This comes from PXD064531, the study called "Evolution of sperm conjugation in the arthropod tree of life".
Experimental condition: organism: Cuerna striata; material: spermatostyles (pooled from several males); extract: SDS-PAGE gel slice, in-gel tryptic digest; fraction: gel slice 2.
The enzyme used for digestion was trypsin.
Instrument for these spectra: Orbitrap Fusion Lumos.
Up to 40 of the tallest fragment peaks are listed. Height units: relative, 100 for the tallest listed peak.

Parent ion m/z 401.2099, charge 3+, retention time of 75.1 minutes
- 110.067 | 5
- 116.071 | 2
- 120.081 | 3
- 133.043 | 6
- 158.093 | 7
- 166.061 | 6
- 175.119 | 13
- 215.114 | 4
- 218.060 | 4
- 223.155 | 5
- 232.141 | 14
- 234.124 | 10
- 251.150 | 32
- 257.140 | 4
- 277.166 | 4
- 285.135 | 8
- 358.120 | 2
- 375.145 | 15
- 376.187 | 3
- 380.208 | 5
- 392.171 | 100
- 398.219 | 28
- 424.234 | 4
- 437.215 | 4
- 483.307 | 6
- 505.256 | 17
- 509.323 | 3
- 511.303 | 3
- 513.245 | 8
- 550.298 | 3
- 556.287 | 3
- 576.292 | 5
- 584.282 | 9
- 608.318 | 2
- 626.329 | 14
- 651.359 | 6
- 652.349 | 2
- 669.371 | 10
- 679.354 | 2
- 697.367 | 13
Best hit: LHFLDAIC(+57.02)GR
Match confidence: 99%
PTMs: carbamidomethylation on C8
Monoisotopic mass: 1200.6074 Da
From protein: Uncharacterized protein (g.29678, A0A1B6ENC0)
Protein positions: 82-91
Observed mass: 1200.608 Da
Order taken from the database: L1-H2
Peak assignments: 120.081 [imm F]; 133.043 [imm C(cam)]; 158.093 [y1-NH3]; 175.119 [y1]; 215.114 [y2-NH3]; 218.060 [int C(+57.02)G]; 223.155 [a2]; 232.141 [y2]; 251.150 [b2]; 257.140 [int HF-CO]; 285.135 [int HF]; 375.145 [y3-NH3]; 376.187 [int FLD]; 380.208 [b3-H2O]; 392.171 [y3]; 398.219 [b3]; 483.307 [a4]; 505.256 [y4]; 511.303 [b4]; 513.245 [int HFLD]; 576.292 [y5]; 608.318 [b5-H2O]; 626.329 [b5]; 669.371 [a6]; 679.354 [b6-H2O]; 697.367 [b6]